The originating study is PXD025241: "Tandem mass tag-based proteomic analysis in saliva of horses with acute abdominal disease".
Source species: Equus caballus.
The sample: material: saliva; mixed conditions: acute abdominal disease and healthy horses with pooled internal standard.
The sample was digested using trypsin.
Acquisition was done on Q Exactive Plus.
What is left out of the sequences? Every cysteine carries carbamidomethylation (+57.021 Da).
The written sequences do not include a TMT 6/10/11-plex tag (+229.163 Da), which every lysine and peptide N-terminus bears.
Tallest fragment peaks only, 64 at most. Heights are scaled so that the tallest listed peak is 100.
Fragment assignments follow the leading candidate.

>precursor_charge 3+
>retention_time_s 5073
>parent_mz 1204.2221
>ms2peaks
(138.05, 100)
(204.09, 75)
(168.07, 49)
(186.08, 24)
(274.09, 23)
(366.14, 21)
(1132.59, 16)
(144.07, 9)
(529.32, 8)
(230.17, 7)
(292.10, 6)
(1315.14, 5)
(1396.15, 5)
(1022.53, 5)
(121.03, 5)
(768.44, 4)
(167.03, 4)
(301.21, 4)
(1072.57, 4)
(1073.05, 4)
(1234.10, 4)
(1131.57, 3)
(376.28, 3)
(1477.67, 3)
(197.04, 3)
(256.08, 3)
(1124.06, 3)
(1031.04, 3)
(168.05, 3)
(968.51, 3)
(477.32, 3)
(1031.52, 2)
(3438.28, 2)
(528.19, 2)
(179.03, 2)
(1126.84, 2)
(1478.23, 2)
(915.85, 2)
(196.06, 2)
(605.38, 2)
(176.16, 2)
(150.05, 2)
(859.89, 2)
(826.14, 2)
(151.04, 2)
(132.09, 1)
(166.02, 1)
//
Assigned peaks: y(1) +K at 376.28, y(2) +T at 477.32, y(3) +Q at 605.38, y(4) +Y at 768.44, y(6) +AE at 968.51, y(7) +Y at 1131.57, b(1) +A at 301.21, b(3) +LD at 529.32, HexNAc fragment at 138.05, HexNAc fragment at 144.07, HexNAc-2H2O at 168.07, HexNAc-H2O at 186.08, HexNAc at 204.09, NeuAc-H2O at 274.09, NeuAc at 292.10, HexHexNAc at 366.14, Hex2HexNAc at 528.19, Y0++ at 1031.04, Y1++ at 1132.59, Y3++ at 1315.14, tag ion at 230.17
Match: ALDN(HexNAc3Hex4NeuAc1)SSLYAEYQTK at M+1
Confidence in the match: 90%
Molecular formula: C145[13C]8H243N23[15N]2O73
Monoisotopic mass: 3608.6280 Da
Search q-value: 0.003
Order not shown by the fragments: L2-D3, N4-L7, A9-E10